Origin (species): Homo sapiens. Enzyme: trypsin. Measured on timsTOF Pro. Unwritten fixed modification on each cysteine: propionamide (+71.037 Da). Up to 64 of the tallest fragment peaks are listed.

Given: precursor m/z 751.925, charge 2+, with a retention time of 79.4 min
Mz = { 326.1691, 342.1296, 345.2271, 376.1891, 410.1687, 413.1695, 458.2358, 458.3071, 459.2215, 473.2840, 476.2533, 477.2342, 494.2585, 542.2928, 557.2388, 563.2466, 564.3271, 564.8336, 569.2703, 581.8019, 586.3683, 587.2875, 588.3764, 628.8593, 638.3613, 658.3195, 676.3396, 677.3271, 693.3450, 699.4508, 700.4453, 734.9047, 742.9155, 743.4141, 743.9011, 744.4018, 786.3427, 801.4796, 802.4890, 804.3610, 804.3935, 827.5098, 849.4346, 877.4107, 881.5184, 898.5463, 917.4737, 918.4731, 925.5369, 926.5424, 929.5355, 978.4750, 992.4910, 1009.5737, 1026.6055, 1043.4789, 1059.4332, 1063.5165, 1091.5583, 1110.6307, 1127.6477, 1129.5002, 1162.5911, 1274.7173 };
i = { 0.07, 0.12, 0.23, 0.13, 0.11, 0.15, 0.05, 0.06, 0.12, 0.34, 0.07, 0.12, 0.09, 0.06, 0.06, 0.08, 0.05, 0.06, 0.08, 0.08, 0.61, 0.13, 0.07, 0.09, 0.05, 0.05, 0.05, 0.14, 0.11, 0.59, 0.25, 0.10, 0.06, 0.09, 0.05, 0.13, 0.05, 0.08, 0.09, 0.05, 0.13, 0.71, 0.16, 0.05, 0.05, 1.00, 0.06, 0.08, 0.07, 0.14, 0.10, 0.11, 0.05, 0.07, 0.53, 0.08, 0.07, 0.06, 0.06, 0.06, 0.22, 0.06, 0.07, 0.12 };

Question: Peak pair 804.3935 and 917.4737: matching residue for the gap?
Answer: The distance between the peaks is 113.0802, which fits the residue mass of leucine or isoleucine (L/I), 113.0841.

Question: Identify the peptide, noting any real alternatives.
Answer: LDFTQAQILQGLR (confidence 99%)

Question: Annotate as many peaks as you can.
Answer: 345.2271 -> y3 +GLR; 473.2840 -> y4 +Q; 586.3683 -> y5 +L; 699.4508 -> y6 +I; 827.5098 -> y7 +Q; 898.5463 -> y8 +A; 1026.6055 -> y9 +Q; 1127.6477 -> y10 +T; 564.3271 -> y10 2+; 1274.7173 -> y11 +F; 376.1891 -> b3 +LDF; 477.2342 -> b4 +T; 676.3396 -> b6 +QA; 804.3935 -> b7 +Q; 917.4737 -> b8 +I; 881.5184 -> y8-NH3; 1009.5737 -> y9-NH3; 1110.6307 -> y10-NH3; 628.8593 -> y11-H2O 2+; 459.2215 -> b4-H2O; 587.2875 -> b5-H2O; 658.3195 -> b6-H2O; 742.9155 -> prec-H2O 2+; 743.4141 -> prec-NH3 2+; 564.8336 -> y10 2+ M+1

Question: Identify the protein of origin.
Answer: NBAS subunit of NRZ tethering complex (NBAS, A2RRP1), residues 1640 to 1652.